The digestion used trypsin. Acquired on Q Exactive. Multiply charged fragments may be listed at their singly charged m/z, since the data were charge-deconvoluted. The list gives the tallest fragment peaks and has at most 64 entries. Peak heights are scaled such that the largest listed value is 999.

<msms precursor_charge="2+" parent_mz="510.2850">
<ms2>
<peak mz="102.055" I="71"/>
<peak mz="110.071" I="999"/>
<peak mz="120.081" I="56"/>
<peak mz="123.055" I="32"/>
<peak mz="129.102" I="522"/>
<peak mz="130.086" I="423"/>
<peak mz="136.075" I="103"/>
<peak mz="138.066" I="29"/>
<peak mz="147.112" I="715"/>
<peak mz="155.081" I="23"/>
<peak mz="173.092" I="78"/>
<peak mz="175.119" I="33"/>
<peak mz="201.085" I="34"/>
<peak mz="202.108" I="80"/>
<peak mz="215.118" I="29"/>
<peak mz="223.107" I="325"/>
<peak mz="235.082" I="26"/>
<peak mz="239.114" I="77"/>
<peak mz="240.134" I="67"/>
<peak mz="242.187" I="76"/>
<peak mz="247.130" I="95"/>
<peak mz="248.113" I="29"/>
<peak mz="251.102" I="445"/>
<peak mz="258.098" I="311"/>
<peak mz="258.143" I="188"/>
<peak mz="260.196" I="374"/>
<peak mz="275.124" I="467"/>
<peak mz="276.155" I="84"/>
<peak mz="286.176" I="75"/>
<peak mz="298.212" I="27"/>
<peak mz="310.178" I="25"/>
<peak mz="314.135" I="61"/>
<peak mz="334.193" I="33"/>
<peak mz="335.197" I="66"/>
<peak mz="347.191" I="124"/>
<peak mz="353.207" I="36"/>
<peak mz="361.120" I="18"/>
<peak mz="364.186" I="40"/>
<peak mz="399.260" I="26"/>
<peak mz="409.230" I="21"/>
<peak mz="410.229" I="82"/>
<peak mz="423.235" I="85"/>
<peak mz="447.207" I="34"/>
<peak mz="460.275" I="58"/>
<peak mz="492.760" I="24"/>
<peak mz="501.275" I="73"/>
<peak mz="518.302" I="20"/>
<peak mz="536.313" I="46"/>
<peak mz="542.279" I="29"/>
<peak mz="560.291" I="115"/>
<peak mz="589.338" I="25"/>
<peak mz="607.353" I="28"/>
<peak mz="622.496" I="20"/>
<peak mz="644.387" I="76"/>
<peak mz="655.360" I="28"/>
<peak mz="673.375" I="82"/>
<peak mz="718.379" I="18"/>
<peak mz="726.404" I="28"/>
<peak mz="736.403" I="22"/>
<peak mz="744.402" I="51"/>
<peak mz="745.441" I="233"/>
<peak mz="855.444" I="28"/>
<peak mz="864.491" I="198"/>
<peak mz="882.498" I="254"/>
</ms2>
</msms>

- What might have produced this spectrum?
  {"HHTALLAEK": "confident, 99%"}

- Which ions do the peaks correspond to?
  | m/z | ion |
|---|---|
| 102.055 | imm. E |
| 110.071 | imm. H |
| 129.102 | y1-18 |
| 130.086 | y1-17 |
| 147.112 | y1 |
| 155.081 | internal TA-18 |
| 173.092 | internal TA |
| 201.085 | internal AE |
| 239.114 | internal HT |
| 247.130 | a2 |
| 258.143 | y2-18 |
| 275.124 | b2 |
| 276.155 | y2 |
| 286.176 | internal TAL |
| 298.212 | internal ALL |
| 347.191 | y3 |
| 399.260 | internal TALL |
| 423.235 | internal HTAL |
| 447.207 | b4 |
| 460.275 | y4 |
| 501.275 | parent-18^2 |
| 542.279 | b5-18 |
| 560.291 | b5 |
| 644.387 | y6 |
| 655.360 | b6-18 |
| 673.375 | b6 |
| 726.404 | b7-18 |
| 744.402 | b7 |
| 745.441 | y7 |
| 855.444 | b8-18 |
| 864.491 | y8-18 |
| 882.498 | y8 |

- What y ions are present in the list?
  y1, y2, y3, y4, y6, y7 and y8.

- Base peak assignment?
  m/z: 110.071 | Ion: imm. H | Description: the immonium ion of histidine

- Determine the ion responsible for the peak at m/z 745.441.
  The ion observed at m/z 745.441 is y7. It represents the last 7 residues (TALLAEK), charge 1+.

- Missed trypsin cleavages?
  There are none.